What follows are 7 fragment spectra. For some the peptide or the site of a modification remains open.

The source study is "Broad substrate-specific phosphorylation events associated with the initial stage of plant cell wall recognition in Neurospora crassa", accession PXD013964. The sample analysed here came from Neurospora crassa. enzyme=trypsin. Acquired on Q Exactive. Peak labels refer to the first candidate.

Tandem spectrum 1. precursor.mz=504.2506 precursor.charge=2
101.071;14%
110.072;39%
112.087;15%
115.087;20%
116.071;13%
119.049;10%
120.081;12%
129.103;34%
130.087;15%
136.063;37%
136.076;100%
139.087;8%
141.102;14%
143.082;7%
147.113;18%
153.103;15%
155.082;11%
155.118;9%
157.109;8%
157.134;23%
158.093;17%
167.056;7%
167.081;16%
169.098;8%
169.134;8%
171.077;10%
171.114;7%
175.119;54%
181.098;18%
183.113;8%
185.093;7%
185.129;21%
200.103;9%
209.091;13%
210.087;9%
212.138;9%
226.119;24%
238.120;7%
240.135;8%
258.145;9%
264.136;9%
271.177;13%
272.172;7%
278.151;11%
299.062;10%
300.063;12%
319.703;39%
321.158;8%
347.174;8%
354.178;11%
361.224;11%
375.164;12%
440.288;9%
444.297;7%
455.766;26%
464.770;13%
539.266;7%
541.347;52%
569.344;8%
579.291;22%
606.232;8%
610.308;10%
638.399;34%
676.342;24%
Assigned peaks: 175.119: y1; 444.297: y4; 541.347: y5; 271.177: y5++; 638.399: y6; 319.703: y6++; 157.109: y1-H2O; 158.093: y1-NH3; 361.224: y7-H3PO4++; 171.077: b2-H2O; 112.087: immonium R-NH3
Peptide matches: {"TST[Phospho]PPVIGR": "45%", "TS[Phospho]TPPVIGR": "40%", "T[Phospho]STPPVIGR": "15%"}

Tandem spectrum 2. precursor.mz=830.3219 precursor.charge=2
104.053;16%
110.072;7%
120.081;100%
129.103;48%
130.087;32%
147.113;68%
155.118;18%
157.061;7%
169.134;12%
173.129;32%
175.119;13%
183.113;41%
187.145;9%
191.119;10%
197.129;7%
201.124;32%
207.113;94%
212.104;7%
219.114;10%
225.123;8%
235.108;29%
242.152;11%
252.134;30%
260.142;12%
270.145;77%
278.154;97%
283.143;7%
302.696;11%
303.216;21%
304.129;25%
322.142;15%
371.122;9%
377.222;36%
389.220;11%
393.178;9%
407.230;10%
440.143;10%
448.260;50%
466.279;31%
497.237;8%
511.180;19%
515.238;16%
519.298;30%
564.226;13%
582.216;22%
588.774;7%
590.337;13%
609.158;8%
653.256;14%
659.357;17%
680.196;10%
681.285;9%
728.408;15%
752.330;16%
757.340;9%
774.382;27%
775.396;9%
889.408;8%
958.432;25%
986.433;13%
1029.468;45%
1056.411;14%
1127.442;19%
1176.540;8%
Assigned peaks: 147.113: y1; 278.154: y2; 377.222: y3; 448.260: y4; 519.298: y5; 590.337: y6; 757.340: y7; 201.124: b2; 129.103: y1-H2O; 130.087: y1-NH3; 260.142: y2-H2O; 659.357: y7-H3PO4; 774.382: y8-H3PO4; 889.408: y9-H3PO4; 1056.411: y10-H3PO4; 1127.442: y11-H3PO4; 564.226: y11-H3PO4++; 183.113: b2-H2O; 270.145: b3-H2O; 173.129: a2; 191.119: internal-FA-CO; 207.113: internal-SF-CO; 219.114: internal-FA; 235.108: internal-SF; 242.152: internal-AAV; 304.129: internal-SSF-H2O; 322.142: internal-SSF; 393.178: internal-SSFA; 104.053: immonium M; 120.081: immonium F
Peptide matches: {"LSSFAS[Phospho]DDS[Phospho]AAAVMK": "99%"}

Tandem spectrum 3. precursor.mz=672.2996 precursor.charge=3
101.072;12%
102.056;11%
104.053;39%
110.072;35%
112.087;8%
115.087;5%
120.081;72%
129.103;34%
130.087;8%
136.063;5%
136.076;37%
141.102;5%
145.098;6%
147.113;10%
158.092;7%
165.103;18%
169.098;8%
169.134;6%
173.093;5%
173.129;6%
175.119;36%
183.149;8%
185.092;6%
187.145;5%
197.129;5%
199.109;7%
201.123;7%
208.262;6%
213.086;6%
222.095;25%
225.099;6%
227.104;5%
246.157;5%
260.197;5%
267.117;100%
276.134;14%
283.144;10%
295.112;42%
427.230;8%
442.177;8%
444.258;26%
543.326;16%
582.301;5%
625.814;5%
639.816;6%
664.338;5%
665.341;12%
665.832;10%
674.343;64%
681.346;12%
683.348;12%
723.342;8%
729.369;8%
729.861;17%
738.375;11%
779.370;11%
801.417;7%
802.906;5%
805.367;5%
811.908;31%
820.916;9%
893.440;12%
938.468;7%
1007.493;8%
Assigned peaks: 175.119: y1; 246.157: y2; 444.258: y4; 543.326: y5; 801.417: y7; 938.468: y8; 723.342: y12++; 295.112: b2; 442.177: b3; 158.092: y1-NH3; 165.103: y3-H2O++; 427.230: y4-NH3; 1007.493: y9-H3PO4; 582.301: y10-H3PO4++; 625.814: y11-H3PO4++; 674.343: y12-H3PO4++; 738.375: y13-H3PO4++; 811.908: y14-H3PO4++; 893.440: y15-H3PO4++; 267.117: a2; 145.098: internal-TA-CO; 169.134: internal-VP-CO; 173.093: internal-TA; 185.092: internal-PS; 197.129: internal-VP; 199.109: internal-PT; 276.134: internal-FQ; 101.072: immonium Q; 102.056: immonium E; 104.053: immonium M; 110.072: immonium H; 112.087: immonium R-NH3; 120.081: immonium F; 136.076: immonium Y
Peptide matches: {"MYFQPSRS[Phospho]HEEVPTAR": "90%", "MYFQPS[Phospho]RSHEEVPTAR": "5%"}

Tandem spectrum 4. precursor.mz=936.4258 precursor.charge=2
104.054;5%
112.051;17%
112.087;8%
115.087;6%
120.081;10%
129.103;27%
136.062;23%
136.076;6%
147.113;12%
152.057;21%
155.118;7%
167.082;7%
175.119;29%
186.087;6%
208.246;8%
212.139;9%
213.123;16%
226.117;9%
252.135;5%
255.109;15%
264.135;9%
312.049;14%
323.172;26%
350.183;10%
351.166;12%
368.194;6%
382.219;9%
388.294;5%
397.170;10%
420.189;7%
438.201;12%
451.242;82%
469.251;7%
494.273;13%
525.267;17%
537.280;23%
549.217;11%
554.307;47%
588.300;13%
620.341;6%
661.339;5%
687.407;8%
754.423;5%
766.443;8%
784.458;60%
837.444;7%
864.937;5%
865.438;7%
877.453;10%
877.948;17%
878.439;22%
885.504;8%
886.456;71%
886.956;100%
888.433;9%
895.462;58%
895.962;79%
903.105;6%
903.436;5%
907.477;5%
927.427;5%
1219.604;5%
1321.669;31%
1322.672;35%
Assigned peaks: 147.113: y1; 388.294: y3; 687.407: y6; 784.458: y7; 885.504: y8; 186.087: b2; 129.103: y1-H2O; 766.443: y7-H2O; 255.109: b3-H3PO4; 368.194: b4-H3PO4; 927.427: parent-H2O++; 104.054: immonium M
Peptide matches: {"QGS[Phospho]ISSTDMTPPSDKLK": "35%", "QGSISS[Phospho]TDMTPPSDKLK": "20%", "QGSISST[Phospho]DMTPPSDKLK": "20%", "QGSIS[Phospho]STDMTPPSDKLK": "15%", "none of these": "10%"}

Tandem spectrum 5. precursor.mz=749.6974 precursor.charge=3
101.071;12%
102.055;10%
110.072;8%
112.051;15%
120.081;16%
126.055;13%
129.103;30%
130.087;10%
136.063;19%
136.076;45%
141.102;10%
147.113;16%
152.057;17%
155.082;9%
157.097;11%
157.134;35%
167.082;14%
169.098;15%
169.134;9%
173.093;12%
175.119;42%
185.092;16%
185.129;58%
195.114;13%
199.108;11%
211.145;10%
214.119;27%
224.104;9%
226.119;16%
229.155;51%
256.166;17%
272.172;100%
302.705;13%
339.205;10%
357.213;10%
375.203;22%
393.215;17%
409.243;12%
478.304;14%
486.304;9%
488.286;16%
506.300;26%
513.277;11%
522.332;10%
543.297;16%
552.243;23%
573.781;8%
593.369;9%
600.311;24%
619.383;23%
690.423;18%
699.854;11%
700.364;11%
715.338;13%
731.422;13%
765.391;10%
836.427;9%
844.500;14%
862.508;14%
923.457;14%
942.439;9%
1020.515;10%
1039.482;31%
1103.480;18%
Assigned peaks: 175.119: y1; 272.172: y2; 185.129: b2; 256.166: b3; 357.213: b4; 862.508: b9; 513.277: y5-H3PO4; 600.311: y6-H3PO4; 715.338: y7-H3PO4; 1103.480: y11-H3PO4; 552.243: y11-H3PO4++; 339.205: b4-H2O; 844.500: b9-H2O; 157.134: a2; 393.215: internal-TPPP; 409.243: internal-PPTI; 506.300: internal-PPPTI; 522.332: internal-PPTII; 593.369: internal-PPTIIA; 619.383: internal-PPPTII
Peptide matches: {"IAATPPPTIIAPSGM[Oxidation]DSTAS[Phospho]PR": "80%", "IAATPPPTIIAPSGM[Oxidation]DST[Phospho]ASPR": "10%"}

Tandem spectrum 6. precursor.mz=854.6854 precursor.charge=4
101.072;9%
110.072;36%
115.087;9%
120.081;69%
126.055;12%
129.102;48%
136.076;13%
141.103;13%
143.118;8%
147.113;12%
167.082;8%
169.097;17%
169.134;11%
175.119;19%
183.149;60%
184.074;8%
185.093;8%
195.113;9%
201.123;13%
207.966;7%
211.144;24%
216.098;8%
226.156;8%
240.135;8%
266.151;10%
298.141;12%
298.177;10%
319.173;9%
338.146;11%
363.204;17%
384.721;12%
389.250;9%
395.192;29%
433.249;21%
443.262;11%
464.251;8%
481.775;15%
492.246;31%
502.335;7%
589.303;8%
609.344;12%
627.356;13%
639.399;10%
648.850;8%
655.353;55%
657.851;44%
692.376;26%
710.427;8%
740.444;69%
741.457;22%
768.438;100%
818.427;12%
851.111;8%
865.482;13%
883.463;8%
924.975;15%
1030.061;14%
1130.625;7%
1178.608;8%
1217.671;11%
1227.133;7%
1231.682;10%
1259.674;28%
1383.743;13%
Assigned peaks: 147.113: y1; 389.250: y3; 502.335: y4; 639.399: y5; 710.427: y6; 1217.671: y11; 609.344: y11++; 655.353: b6; 768.438: b7; 384.721: b7++; 865.482: b8; 433.249: b8++; 481.775: b9++; 1130.625: b11; 1259.674: b12; 129.102: y1-H2O; 1383.743: y13-H3PO4; 692.376: y13-H3PO4++; 924.975: y18-H3PO4++; 1178.608: y23-H3PO4++; 1227.133: y24-H3PO4++; 319.173: b6-H2O++; 627.356: a6; 740.444: a7; 1231.682: a12; 141.103: internal-PA-CO; 169.097: internal-PA; 183.149: internal-LP-CO; 195.113: internal-PP; 201.123: internal-IS; 211.144: internal-LP; 216.098: internal-SQ; 266.151: internal-PPA; 298.141: internal-PAE; 298.177: internal-PIS; 363.204: internal-PPPA; 395.192: internal-PPAE; 492.246: internal-PPPAE; 101.072: immonium Q; 110.072: immonium H; 120.081: immonium F
Peptide matches: {"SRPVSQLPPPAEPISSSGFPS[Phospho]PATTHAHLNKK": "90%"}

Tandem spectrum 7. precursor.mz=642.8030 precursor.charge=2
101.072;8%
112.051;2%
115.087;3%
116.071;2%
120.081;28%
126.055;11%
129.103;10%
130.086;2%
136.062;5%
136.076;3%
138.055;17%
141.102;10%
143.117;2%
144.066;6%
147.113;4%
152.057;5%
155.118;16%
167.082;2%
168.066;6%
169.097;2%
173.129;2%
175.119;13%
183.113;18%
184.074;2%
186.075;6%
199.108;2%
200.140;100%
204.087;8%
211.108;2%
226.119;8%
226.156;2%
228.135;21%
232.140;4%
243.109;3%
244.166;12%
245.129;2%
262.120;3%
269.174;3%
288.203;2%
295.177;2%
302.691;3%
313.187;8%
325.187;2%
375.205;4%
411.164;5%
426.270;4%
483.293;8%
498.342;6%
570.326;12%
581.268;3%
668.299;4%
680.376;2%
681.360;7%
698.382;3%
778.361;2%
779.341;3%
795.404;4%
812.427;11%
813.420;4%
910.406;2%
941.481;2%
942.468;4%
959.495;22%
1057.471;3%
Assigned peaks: 147.113: y1; 244.166: y2; 411.164: y3; 581.268: y5; 668.299: y6; 910.406: y8; 1057.471: y9; 228.135: b2; 375.205: b3; 129.103: y1-H2O; 130.086: y1-NH3; 226.156: y2-H2O; 313.187: y3-H3PO4; 426.270: y4-H3PO4; 483.293: y5-H3PO4; 570.326: y6-H3PO4; 698.382: y7-H3PO4; 779.341: y7-NH3; 812.427: y8-H3PO4; 959.495: y9-H3PO4; 211.108: b2-NH3; 200.140: a2; 243.109: internal-NQ; 262.120: internal-FN; 101.072: immonium Q; 120.081: immonium F
Peptide matches: {"NIFNQSGIS[Phospho]PK": "99%"}